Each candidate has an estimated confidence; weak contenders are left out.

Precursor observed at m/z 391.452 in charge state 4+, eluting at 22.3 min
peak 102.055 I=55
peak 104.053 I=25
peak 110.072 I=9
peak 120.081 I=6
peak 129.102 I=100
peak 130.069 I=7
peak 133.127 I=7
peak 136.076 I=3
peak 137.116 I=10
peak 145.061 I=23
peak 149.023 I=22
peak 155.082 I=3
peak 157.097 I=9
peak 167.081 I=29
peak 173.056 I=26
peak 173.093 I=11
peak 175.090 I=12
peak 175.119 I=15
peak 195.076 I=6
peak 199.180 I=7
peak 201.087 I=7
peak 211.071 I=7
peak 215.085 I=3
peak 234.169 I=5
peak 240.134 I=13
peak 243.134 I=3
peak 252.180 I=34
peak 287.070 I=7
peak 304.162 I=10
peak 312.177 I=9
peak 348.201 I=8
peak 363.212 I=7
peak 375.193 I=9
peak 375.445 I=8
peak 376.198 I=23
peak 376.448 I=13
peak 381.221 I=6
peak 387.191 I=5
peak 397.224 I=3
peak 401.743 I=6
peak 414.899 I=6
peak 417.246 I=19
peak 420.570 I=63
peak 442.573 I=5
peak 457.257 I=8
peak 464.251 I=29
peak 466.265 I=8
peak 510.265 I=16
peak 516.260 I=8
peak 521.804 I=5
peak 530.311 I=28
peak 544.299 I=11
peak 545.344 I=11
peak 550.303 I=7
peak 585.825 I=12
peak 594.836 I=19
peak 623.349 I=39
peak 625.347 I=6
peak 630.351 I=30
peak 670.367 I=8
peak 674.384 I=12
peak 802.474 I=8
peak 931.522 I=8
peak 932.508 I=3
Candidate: [Carbamyl]-EMAEKEKEKIER
Estimated probability: 99%
Runners-up: none
Mods: carbamylation on the N-terminus | Chemical formula: C64H111N19O24S | Monoisotopic mass: 1561.7770 Da | Intensity explained: 45% | From protein: Moesin (MSN, P26038) | Taxon: Homo sapiens | Precursor neutral mass: 1561.779 Da | Order not fixed by the main ion series: none
Interpreted peaks:
  102.055 immonium E
  104.053 immonium M
  145.061 a1
  173.056 b1
  175.119 y1
  304.162 y2
  387.191 precursor-NH3++++
  401.743 y6++
  417.246 y3
  420.570 y10+++
  457.257 y7-H2O++
  464.251 y11+++
  466.265 y7++
  521.804 y8-NH3++
  530.311 y8++
  545.344 y4
  585.825 y9-H2O++
  594.836 y9++
  630.351 y10++
  674.384 y5
  802.474 y6
  931.522 y7

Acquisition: The biological source of the sample is Homo sapiens. Peptides were produced with trypsin as the protease. Tandem mass spectra were obtained by HCD.